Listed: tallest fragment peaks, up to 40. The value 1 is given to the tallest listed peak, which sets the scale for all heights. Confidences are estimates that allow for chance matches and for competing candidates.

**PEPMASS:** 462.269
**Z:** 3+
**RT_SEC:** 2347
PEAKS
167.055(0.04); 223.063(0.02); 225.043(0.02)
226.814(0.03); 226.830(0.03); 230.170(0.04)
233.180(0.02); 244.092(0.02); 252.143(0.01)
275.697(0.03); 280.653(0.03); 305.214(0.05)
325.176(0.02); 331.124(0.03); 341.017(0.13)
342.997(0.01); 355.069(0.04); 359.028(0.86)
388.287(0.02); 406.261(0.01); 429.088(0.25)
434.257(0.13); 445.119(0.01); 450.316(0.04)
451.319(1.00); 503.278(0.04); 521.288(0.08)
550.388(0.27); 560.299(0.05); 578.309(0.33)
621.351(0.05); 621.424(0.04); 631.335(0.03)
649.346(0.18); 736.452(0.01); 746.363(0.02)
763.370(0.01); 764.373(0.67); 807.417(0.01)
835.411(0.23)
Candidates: {"(tmtpro)-ESGADAVK(tmtpro)": "99%"}
Share of listed intensity explained: 67%; Backbone bonds with an ion: 7 of 7; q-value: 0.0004; Source protein: Putative N-acetylneuraminic acid synthetase (neuB, Q6MMF1); Protein positions: 28-35; Organism: Bdellovibrio bacteriovorus; Neutral mass: 1383.785 Da; Order not fixed by the main ion series: none
Peak identities:
y1+ +K(tmtpro) 451.32
y2+ +V 550.39
y2++ 275.70
y3+ +A 621.42
y4+ +D 736.45
b1+ +(tmtpro)-E 434.26
b2+ +S 521.29
b3+ +G 578.31
b4+ +A 649.35
b5+ +D 764.37
b6+ +A 835.41
b2-H2O+ 503.28
b3-H2O+ 560.30
b4-H2O+ 631.34
b5-H2O+ 746.36
a1+ 406.26
a4+ 621.35
a6+ 807.42
int. GAD 244.09
int. SGAD 331.12
tag ion 305.21

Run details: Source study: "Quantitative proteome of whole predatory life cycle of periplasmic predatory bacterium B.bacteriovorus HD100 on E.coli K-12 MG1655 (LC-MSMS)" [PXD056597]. In terms of species, the sample is from Bdellovibrio bacteriovorus HD100. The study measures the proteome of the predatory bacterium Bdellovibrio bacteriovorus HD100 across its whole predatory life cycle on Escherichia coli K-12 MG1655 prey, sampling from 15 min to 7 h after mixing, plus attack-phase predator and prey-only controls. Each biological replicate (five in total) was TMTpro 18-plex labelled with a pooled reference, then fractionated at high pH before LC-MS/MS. Recorded for this sample: strain: HD100 and K-12 MG1655; material: cell pellet; genotype: wild type; medium: Ca/HEPES buffer. Proteins were digested with trypsin. The instrument was Orbitrap Fusion Lumos.